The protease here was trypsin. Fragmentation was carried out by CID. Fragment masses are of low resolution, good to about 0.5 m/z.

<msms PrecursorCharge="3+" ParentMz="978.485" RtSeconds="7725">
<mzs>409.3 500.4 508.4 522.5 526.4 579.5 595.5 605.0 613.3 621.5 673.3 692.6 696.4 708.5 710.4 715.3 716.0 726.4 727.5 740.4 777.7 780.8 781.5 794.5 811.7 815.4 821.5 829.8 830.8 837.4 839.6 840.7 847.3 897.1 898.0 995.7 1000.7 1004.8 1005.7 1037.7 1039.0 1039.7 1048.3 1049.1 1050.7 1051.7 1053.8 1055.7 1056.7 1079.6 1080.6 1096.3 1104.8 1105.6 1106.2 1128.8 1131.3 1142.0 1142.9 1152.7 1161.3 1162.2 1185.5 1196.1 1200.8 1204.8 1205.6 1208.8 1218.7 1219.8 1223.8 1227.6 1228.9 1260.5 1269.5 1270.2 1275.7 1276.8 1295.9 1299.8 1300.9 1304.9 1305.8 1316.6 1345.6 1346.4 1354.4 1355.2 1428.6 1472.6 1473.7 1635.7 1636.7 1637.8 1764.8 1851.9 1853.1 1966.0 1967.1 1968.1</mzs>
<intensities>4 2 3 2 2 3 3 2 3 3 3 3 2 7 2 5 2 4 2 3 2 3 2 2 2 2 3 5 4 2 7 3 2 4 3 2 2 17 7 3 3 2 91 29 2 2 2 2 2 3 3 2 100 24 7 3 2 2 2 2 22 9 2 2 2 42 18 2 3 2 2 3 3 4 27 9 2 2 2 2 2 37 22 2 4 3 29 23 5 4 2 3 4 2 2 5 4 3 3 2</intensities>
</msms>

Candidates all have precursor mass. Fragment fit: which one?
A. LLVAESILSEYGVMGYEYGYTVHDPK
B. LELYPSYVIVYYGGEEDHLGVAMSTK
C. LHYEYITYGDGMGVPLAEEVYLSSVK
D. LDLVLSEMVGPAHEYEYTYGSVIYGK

A; LLVAESILSEYGVMGYEYGYTVHDPK. In terms of matched b and y ions, the counts are 25 for A, 4 for B, 10 for C and 4 for D.

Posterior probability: 99%
Peak identities: 1079.6 is y9; 1428.6 is y12; 829.8 is y14(2+); 1004.8 is y17(2+); 1048.3 is y18(2+); 1104.8 is y19(2+); 1204.8 is y21(2+); 1269.5 is y22(2+); 1304.9 is y23(2+); 1354.4 is y24(2+); 613.3 is b6; 726.4 is b7; 839.6 is b8; 1218.7 is b11; 1275.7 is b12; 708.5 is b7-H2O; 1037.7 is b10-H2O; 1161.3 is y20(2+) or b21-H2O(2+); 727.5 is b7 iso1; 840.7 is b8 iso1